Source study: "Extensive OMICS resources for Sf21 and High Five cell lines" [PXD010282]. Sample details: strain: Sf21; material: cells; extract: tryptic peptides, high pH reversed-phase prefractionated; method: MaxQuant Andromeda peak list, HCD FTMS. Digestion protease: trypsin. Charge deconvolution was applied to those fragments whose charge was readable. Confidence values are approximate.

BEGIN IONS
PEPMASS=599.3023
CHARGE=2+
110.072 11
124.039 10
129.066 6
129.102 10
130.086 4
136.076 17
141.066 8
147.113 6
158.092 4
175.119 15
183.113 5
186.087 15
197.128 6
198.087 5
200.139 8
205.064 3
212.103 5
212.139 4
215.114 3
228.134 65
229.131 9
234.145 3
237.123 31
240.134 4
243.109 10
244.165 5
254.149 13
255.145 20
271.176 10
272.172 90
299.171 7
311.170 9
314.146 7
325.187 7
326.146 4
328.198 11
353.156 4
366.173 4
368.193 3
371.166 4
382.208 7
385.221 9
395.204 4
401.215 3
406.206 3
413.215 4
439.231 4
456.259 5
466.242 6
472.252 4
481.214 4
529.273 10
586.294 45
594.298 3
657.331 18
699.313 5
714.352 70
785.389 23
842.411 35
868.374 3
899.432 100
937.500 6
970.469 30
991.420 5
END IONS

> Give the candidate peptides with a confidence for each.
#1 GGLAGGAGAGGAEPR (confidence 99%)

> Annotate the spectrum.
175.119 (y1), 272.172 (y2), 401.215 (y3), 472.252 (y4), 529.273 (y5), 586.294 (y6), 657.331 (y7), 714.352 (y8), 785.389 (y9), 842.411 (y10), 899.432 (y11), 970.469 (y12), 228.134 (b3), 299.171 (b4), 413.215 (b6), 158.092 (y1-NH3), 255.145 (y2-NH3), 395.204 (b6-H2O), 466.242 (b7-H2O), 594.298 (b9-H2O), 200.139 (a3), 271.176 (a4), 385.221 (a6), 129.066 (internal AG), 186.087 (internal AGG), 243.109 (internal GGAG)

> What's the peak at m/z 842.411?
Assignment for m/z 842.411: y10, i.e. the last 10 residues (GAGAGGAEPR), charge 1+.

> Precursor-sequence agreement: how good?
That is an error of +0.2 ppm, since the calculated m/z is 599.3022.

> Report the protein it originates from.
SFRICE_034308 (SFRICE_034308, A0A2H1WCD0, Spodoptera frugiperda), residues 70 to 84.